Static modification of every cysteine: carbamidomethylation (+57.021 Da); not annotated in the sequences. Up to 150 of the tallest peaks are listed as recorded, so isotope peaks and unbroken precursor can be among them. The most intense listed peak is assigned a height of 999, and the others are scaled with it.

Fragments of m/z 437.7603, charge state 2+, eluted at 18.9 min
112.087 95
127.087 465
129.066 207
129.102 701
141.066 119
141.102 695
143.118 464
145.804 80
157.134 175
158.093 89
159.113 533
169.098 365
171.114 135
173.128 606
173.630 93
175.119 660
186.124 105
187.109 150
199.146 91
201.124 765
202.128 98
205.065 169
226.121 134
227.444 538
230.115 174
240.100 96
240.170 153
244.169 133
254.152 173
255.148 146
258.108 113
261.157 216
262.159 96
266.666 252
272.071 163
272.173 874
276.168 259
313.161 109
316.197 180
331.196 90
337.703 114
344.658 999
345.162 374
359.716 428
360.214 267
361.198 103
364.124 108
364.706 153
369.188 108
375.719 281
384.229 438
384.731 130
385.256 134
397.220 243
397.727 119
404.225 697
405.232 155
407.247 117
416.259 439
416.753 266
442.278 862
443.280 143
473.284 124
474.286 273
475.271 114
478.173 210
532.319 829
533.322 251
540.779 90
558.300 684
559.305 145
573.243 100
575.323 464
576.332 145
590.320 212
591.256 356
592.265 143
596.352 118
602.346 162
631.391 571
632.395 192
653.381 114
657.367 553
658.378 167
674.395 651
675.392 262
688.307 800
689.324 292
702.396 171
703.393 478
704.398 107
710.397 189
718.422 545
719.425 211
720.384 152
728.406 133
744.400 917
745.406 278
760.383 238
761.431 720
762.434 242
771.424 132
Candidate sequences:
* LSVK[+43.0058]QTR (0.50)
* [+43.0058]-LSVKQTR (0.35)
What each peak is for the leading candidate: 175.119 y1, 276.168 y2, 404.225 y3, 575.323 y4, 674.395 y5, 337.703 y5²⁺, 761.431 y6, 201.124 b2, 158.093 y1-NH3, 558.300 y4-NH3, 657.367 y5-NH3, 744.400 y6-NH3, 173.128 a2, 112.087 immonium R-NH3, 202.128 b2 iso1, 405.232 y3 iso1, 559.305 y4-NH3 iso1, 576.332 y4 iso1, 745.406 y6-NH3 iso1, 762.434 y6 iso1

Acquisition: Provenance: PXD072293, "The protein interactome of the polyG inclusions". Source species: Homo sapiens. The sample: strain: HEK293T; material: cells; genotype: nuclear polyG-EGFP overexpression; treatment: transfection with polyG-EGFP plasmid; time: 48 hours post transfection; extract: purified sarcosyl-insoluble inclusion fraction. Digest: trypsin. Acquisition: HCD on timsTOF Pro.